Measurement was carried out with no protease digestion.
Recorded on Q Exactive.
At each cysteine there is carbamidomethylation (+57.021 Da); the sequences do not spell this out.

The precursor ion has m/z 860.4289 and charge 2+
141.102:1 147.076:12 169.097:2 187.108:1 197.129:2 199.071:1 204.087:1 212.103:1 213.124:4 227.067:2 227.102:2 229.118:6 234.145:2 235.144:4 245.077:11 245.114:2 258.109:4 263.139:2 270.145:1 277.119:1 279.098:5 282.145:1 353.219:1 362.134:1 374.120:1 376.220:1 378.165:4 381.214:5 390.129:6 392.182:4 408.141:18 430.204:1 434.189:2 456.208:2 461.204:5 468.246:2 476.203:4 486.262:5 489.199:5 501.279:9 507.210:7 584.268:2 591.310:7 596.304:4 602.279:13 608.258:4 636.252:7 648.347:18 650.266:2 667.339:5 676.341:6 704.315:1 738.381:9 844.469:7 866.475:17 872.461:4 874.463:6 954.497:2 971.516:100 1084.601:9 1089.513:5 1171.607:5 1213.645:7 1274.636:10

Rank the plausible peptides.
EDYVELPPSVSQAAKS
Confidence: 99%

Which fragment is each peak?
int SV-H2O = 169.097; int SV = 187.108; b2-H2O+ = 227.067; int VE = 229.118; y2+ = 234.145; int YV-CO = 235.144; b2+ = 245.077; int YV = 263.139; int DY = 279.098; int PPS = 282.145; y4+ = 376.220; int DYV = 378.165; int PPSV = 381.214; b3-H2O+ = 390.129; int YVE = 392.182; b3+ = 408.141; int PPSVS = 468.246; y10++ = 486.262; b4-H2O+ = 489.199; b4+ = 507.210; y6+ = 591.310; int PPSVSQ = 596.304; a5+ = 608.258; b5+ = 636.252; y13-NH3++ = 648.347; y9+ = 874.463; y10-NH3+ = 954.497; y10+ = 971.516; y11+ = 1084.601; y12+ = 1213.645

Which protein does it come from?
Cytokine receptor common subunit beta (Csf2rb, P26955, Mus musculus), residues 763 to 778.

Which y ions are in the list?
y2, y4, y6, y9, y10, y11 and y12.

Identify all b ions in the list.
b2, b3, b4 and b5.